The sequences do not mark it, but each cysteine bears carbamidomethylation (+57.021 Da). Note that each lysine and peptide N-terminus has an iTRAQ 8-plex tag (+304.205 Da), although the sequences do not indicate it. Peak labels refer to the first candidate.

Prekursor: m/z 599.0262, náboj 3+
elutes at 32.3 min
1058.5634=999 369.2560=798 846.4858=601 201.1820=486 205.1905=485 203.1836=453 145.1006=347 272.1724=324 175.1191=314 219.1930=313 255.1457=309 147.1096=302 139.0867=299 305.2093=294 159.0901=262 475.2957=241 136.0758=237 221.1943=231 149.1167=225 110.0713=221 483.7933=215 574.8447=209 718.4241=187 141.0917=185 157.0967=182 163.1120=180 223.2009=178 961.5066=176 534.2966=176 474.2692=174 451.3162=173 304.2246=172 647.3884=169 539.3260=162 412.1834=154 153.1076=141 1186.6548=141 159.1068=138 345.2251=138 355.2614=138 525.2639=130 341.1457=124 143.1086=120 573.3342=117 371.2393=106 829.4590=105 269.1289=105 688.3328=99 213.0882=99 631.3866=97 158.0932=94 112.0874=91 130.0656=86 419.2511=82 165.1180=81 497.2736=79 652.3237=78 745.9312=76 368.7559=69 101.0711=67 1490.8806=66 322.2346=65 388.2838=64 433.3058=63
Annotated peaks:
| m/z | ion |
|---|---|
| 1058.56 | y9 |
| 369.26 | b1++ |
| 846.49 | y7 |
| 272.17 | y2 |
| 175.12 | y1 |
| 255.15 | y2-NH3 |
| 305.21 | intact tag |
| 475.30 | b3++ |
| 136.08 | Y immonium |
| 574.84 | b5++ |
| 718.42 | y6 |
| 961.51 | y8 |
| 534.30 | y4 |
| 647.39 | y5 |
| 539.33 | b4++ |
| 412.18 | int. PDQA |
| 525.26 | int. PDQAL |
| 341.15 | int. PDQ |
| 371.24 | y3 |
| 829.46 | y7-NH3 |
| 688.33 | int. PDQALY |
| 631.39 | b6++ |
| 158.09 | y1-NH3 |
| 112.09 | R-NH3 immonium |
| 101.07 | Q immonium |
Best hit: KPDQALYVPR
Confidence: almost certain, 99%
Lower-ranked matches: -
Precursor error: -2.5 ppm
Explained intensity: 47%
Bond coverage: 9 of 9
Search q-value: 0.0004
Stretches of unproven order: none

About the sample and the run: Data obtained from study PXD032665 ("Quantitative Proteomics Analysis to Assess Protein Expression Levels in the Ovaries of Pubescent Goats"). The sample comes from Capra hircus. Sample conditions: strain: Anhui white goat; material: ovary; itraq mix: prepubertal and pubertal ovaries. The proteins underwent trypsin digestion. What were the spectra measured on? Q Exactive HF.